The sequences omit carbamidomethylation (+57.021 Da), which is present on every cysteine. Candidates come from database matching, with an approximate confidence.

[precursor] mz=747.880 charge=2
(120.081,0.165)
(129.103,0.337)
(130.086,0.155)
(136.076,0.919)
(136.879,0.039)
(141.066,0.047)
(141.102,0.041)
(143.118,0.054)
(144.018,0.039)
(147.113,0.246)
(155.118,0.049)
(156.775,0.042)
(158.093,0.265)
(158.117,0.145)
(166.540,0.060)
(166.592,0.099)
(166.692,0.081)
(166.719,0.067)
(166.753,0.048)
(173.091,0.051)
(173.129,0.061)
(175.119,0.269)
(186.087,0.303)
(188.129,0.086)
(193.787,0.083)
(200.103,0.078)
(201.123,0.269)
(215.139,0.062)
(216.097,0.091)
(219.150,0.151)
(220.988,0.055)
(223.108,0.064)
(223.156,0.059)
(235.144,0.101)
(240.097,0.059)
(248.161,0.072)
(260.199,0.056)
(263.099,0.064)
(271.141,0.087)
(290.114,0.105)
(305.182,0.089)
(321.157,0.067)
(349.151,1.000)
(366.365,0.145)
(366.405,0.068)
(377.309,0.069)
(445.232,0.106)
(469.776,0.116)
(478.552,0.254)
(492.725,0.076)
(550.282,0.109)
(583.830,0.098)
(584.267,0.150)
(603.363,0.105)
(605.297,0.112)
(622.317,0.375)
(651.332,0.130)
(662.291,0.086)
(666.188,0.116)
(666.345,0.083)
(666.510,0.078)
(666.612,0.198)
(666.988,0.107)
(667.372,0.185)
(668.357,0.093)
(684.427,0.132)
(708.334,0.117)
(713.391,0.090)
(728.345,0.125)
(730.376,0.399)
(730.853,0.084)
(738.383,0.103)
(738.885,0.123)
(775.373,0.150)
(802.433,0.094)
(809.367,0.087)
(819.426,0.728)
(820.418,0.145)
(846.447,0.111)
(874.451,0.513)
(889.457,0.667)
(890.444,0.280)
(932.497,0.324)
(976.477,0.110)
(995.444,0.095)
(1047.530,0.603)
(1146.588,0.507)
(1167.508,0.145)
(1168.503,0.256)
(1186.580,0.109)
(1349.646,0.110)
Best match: NAYVDLAPTSGTSAK
Confidence: 99%
Other candidates: none
Explained intensity: 39%; Backbone bonds with an ion: 9 of 14; Taxon: Homo sapiens; Observed mass: 1493.745 Da; Stretches of unproven order: N1-A2, A7-P8, S10-T12, S13-A14
Fragment matches: 129.10 is y1-H2O+, 130.09 is y1-NH3+, 136.08 is imm. Y, 147.11 is y1+, 158.09 is a2+, 186.09 is b2+, 201.12 is y2-NH3+, 305.18 is y3+, 321.16 is a3+, 349.15 is b3+, 550.28 is y6+, 651.33 is y7+, 730.38 is y8-H2O+, 819.43 is y9+, 932.50 is y10+, 1047.53 is y11+

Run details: Species sampled: Homo sapiens. Sample details: run type: fraction series; strain: HEK293; material: cells; dose: 25 µg peptide; fraction: 03. Fragmentation method: HCD.